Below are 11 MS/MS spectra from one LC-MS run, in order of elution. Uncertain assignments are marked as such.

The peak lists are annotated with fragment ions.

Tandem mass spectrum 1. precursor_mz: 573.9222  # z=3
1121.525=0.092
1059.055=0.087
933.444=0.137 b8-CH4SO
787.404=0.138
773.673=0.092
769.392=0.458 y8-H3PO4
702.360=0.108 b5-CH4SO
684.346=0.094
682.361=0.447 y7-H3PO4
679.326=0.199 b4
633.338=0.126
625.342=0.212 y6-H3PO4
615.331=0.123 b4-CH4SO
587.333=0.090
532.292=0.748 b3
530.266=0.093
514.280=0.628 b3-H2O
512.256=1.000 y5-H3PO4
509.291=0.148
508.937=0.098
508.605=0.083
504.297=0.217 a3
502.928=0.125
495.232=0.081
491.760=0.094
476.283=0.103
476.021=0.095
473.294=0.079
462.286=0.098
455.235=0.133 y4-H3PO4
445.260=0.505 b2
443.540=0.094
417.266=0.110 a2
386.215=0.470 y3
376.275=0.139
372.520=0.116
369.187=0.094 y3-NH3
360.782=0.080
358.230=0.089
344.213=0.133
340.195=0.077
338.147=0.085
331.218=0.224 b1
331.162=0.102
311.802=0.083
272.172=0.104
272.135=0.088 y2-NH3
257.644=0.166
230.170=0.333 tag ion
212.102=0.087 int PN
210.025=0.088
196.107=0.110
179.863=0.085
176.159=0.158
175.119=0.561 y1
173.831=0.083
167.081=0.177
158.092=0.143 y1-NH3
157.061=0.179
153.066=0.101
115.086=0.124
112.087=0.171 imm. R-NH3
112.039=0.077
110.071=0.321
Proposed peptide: (tmt)-TNSM(ox)SSSGLGS(ph)PNR [high, 99%]
Modified residues: a TMT 6/10/11-plex tag on the N-terminus, oxidation on M4 and phosphorylation on S11 | Formula: C61[13C]4H112N20[15N]O29PS | Calculated mass: 1718.7498 Da | Share of listed intensity explained: 61% | Species: Homo sapiens | Stretches of unproven order: S5-S11, P12-N13

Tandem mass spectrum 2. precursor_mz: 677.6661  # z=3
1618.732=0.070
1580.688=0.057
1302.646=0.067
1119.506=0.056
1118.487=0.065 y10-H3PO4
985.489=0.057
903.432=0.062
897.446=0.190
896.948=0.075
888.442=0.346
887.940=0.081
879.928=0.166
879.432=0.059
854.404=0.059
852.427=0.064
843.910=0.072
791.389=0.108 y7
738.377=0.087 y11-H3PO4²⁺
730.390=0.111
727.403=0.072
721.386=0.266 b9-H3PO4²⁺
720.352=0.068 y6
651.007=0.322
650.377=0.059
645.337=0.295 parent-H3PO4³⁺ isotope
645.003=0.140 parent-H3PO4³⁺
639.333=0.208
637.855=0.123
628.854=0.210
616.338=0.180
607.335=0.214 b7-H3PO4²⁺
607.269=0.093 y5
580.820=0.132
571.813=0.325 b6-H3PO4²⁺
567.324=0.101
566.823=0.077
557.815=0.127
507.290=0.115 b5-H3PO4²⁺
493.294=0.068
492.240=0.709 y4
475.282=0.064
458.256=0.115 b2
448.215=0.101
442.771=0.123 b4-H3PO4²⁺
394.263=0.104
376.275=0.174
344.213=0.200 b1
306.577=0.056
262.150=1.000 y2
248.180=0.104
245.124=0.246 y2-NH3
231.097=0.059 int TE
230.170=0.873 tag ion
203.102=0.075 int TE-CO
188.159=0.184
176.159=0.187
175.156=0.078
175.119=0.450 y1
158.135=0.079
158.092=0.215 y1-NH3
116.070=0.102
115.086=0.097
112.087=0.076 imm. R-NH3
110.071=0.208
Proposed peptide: (tmt)-NNK(tmt)S(ph)EEAIDTESR [high, 99%]
Modified residues: a TMT 6/10/11-plex tag on the N-terminus, a TMT 6/10/11-plex tag on K3 and phosphorylation on S4 | Formula: C74[13C]8H138N21[15N]2O34P | Calculated mass: 2029.9723 Da | Share of listed intensity explained: 55% | Species: Homo sapiens | Stretches of unproven order: K3-E6, T10-E11

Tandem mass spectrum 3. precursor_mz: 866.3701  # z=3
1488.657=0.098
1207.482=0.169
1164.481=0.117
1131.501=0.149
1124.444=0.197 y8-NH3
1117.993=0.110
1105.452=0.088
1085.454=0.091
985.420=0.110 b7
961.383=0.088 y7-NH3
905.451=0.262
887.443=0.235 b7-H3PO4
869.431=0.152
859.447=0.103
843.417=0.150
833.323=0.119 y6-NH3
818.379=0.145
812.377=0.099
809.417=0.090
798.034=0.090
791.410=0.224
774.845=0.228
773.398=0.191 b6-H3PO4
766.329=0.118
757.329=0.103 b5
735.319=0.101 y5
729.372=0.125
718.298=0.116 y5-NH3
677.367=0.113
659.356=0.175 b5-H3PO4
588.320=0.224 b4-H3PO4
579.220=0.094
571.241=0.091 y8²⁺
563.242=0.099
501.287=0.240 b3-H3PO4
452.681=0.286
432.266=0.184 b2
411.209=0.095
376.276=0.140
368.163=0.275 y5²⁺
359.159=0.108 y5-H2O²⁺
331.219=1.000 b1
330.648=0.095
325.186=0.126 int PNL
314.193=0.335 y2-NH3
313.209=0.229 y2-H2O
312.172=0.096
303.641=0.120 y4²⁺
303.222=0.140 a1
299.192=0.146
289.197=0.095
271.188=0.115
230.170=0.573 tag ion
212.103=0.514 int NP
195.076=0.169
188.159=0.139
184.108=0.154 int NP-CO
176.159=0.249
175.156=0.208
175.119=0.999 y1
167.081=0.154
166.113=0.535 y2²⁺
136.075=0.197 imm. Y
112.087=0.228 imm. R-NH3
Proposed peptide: (tmt)-TTS(ph)SANNPNLM(ox)YQDEC(cam)DRR [low, 50%]; (tmt)-TTSS(ph)ANNPNLM(ox)YQDEC(cam)DRR [low, 40%]; (tmt)-T(ph)TSSANNPNLM(ox)YQDEC(cam)DRR [very low, 5%]
The fragments leave the site open.
Species: Homo sapiens

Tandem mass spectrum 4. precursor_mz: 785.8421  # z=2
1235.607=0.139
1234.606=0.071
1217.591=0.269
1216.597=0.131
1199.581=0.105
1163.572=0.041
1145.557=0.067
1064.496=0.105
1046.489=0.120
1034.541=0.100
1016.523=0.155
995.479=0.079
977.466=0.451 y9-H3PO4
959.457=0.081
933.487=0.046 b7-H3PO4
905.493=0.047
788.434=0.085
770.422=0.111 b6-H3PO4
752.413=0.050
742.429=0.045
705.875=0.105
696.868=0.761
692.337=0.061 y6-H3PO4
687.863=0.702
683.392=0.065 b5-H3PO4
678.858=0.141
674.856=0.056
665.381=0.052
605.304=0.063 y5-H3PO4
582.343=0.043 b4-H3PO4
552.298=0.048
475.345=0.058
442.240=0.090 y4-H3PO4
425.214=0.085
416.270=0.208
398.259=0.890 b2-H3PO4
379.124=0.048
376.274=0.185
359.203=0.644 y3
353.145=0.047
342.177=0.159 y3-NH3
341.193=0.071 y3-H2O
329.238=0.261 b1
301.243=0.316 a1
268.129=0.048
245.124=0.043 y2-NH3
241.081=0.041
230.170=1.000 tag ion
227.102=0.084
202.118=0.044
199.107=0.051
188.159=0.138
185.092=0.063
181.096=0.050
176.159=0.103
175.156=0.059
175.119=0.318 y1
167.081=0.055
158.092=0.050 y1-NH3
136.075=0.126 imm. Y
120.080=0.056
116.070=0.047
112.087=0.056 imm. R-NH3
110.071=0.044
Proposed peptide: (tmt)-VS(ph)PSTSYT(ph)PSR [fairly high, 90%]; (tmt)-VSPS(ph)TSYT(ph)PSR [very low, 5%]
The fragments leave the site open.
Modified residues: a TMT 6/10/11-plex tag on the N-terminus, phosphorylation on S2 and phosphorylation on T8 | Formula: C58[13C]4H102N15[15N]O27P2 | Calculated mass: 1569.6680 Da | Share of listed intensity explained: 49% | Species: Homo sapiens | Stretches of unproven order: S2-T8, P9-S10

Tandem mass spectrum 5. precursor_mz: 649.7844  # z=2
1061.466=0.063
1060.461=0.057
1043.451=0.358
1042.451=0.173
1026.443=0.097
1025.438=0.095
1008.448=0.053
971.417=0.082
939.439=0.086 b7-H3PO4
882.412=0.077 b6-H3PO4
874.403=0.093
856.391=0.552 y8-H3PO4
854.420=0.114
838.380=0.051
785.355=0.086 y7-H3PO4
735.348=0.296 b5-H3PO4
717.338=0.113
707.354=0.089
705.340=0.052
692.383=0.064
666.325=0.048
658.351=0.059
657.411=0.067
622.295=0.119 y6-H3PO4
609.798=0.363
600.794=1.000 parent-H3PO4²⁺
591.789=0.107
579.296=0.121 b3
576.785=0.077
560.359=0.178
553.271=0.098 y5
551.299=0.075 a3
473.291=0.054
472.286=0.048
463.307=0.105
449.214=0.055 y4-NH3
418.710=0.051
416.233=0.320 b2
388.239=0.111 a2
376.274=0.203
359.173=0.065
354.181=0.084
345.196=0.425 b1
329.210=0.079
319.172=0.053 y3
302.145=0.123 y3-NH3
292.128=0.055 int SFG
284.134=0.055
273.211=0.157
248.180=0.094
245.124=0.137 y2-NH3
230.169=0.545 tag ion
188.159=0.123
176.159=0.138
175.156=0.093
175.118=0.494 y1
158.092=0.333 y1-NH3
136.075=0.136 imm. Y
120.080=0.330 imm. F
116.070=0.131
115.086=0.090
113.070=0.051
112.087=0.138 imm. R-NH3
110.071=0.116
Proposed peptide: (tmt)-DAYS(ph)SFGSR [low, 55%]; (tmt)-DAYSS(ph)FGSR [low, 45%]
The fragments leave the site open.

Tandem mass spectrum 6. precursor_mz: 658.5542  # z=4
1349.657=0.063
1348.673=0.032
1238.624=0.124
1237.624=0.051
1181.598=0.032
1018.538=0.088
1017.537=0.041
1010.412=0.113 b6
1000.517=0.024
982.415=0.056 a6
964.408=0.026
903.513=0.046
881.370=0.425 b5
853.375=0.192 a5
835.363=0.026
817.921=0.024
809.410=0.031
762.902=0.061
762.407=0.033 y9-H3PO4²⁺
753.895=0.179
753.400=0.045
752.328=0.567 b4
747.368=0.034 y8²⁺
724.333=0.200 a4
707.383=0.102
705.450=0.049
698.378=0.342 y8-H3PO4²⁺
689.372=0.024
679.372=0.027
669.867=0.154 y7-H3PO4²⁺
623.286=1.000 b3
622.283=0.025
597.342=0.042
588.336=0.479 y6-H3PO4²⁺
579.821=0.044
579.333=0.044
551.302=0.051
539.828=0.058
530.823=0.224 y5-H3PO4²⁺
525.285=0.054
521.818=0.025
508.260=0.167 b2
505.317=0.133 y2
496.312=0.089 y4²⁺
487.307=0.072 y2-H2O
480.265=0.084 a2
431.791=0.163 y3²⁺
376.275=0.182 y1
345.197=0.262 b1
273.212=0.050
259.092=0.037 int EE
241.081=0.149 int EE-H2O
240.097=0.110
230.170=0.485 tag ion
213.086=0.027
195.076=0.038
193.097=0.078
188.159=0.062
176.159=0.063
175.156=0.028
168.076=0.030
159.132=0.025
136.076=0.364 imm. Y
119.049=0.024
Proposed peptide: (tmt)-DYDEEEQGYDS(ph)EK(tmt)EK(tmt) [high, 99%]
Modified residues: a TMT 6/10/11-plex tag on the N-terminus, phosphorylation on S11, a TMT 6/10/11-plex tag on K13 and a TMT 6/10/11-plex tag on K15 | Formula: C101[13C]12H171N21[15N]3O45P | Calculated mass: 2630.1881 Da | Share of listed intensity explained: 75% | Species: Homo sapiens | Stretches of unproven order: G8-S11

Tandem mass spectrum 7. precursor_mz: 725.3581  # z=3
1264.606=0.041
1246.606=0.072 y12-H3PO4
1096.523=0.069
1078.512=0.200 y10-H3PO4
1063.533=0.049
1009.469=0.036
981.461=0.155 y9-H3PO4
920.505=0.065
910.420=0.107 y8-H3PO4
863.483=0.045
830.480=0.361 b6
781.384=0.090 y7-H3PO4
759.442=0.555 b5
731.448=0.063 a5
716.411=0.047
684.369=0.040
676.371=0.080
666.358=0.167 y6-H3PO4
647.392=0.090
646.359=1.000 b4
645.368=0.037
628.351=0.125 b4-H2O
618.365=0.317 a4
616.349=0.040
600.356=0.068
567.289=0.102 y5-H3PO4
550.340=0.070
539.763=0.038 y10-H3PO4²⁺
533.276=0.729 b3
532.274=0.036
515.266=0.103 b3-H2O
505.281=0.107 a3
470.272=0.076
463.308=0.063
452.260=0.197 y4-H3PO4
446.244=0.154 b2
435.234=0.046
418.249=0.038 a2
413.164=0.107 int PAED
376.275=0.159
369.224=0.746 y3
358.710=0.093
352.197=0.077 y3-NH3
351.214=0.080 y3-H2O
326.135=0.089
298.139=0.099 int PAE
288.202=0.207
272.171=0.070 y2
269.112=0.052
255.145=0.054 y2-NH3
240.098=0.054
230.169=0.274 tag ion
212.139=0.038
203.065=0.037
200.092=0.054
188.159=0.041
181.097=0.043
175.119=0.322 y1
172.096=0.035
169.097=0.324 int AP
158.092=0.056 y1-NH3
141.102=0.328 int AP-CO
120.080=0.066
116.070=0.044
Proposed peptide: (tmt)-ESSIIAPAPAEDVDT(ph)PPR [high, 99%]
Modified residues: a TMT 6/10/11-plex tag on the N-terminus and phosphorylation on T15 | Formula: C88[13C]4H150N22[15N]O35P | Calculated mass: 2173.0507 Da | Share of listed intensity explained: 78% | Species: Homo sapiens | Stretches of unproven order: E1-S2, P7-T15

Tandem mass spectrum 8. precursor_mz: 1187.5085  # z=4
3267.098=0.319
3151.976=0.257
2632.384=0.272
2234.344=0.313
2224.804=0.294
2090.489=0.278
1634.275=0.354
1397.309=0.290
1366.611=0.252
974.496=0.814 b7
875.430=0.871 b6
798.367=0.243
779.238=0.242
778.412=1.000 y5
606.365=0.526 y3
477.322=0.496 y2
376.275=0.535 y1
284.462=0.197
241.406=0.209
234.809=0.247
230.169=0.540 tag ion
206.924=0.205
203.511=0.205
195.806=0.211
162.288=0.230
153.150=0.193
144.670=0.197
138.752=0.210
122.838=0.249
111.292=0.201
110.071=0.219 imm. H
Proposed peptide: (tmt)-VESSENVPS(ph)PTHPPVVINAADDDEDDDDQFS(ph)EEGDETK(tmt) [low, 40%]; (tmt)-VESSENVPS(ph)PT(ph)HPPVVINAADDDEDDDDQFSEEGDETK(tmt) [very low, 15%]
The fragments leave the site open.

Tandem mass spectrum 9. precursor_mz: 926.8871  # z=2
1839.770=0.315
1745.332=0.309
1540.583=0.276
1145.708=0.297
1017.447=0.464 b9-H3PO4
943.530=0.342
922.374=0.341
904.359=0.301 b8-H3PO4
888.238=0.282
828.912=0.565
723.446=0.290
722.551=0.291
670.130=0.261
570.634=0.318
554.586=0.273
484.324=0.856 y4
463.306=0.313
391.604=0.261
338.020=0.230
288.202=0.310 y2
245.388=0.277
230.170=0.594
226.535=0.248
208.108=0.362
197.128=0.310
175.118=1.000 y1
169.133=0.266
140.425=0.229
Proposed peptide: (ac)-MDRS(ph)GFGEISS(ph)PVIR [low, 55%]; (ac)-MDRSGFGEIS(ph)S(ph)PVIR [very low, 30%]
The fragments leave the site open.
Species: Homo sapiens

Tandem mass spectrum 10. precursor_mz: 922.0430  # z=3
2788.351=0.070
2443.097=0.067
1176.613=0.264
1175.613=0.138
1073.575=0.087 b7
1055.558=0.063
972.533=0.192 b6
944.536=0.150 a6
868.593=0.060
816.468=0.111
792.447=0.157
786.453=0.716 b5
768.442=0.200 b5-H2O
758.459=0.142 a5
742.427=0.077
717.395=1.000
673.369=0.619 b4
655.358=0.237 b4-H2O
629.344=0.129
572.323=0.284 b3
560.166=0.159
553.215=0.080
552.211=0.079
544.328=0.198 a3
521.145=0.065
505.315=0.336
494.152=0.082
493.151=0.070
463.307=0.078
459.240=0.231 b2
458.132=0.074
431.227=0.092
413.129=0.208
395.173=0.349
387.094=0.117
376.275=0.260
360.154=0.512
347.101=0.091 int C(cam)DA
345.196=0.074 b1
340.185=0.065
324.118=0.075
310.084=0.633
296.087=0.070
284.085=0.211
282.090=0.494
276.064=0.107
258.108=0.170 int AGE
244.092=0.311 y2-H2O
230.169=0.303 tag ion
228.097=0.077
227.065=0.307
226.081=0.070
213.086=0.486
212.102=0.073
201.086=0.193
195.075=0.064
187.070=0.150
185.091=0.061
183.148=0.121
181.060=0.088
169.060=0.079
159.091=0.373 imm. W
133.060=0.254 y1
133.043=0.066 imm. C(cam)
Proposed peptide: (tmt)-DNLTLWTS(ph)DSAGEEC(cam)DAAEGAEN [low, 45%]; (tmt)-DNLTLWTSDS(ph)AGEEC(cam)DAAEGAEN [low, 40%]
The fragments leave the site open.
Species: Homo sapiens

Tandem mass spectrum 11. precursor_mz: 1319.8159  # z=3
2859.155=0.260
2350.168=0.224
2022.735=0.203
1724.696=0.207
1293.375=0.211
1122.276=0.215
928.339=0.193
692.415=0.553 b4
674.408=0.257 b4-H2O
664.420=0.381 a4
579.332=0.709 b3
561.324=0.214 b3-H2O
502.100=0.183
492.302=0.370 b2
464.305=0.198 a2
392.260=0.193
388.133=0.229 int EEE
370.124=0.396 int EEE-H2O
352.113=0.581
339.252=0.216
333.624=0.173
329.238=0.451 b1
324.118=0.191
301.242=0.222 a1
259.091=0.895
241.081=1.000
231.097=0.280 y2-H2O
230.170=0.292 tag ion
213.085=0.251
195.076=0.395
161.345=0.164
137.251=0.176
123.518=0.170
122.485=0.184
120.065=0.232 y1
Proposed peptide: (tmt)-VYSLPDGT(ph)FSS(ph)DEDEEEEEEEEEEEEEEET [very low, 15%]; (tmt)-VYSLPDGTFS(ph)S(ph)DEDEEEEEEEEEEEEEEET [very low, 15%]; (tmt)-VYSLPDGT(ph)FS(ph)SDEDEEEEEEEEEEEEEEET [very low, 15%]
The fragments leave the site open.

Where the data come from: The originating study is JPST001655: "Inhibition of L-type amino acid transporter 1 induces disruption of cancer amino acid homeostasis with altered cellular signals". The sample was prepared from Homo sapiens. Phosphoproteomics of three human biliary tract cancer cell lines treated briefly with the LAT1 inhibitor JPH203 versus untreated controls. Cells were treated for 15 or 30 minutes to find immediate phosphorylation signaling changes. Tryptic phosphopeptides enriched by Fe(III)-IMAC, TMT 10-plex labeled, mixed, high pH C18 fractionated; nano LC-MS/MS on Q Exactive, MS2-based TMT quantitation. Sample details: material: biliary tract cancer cells; strain: KKU-100; time: 30 min; extract: Fe(III)-IMAC phosphopeptide enrichment. Proteins were proteolysed with trypsin. The peptides were measured on Q Exactive.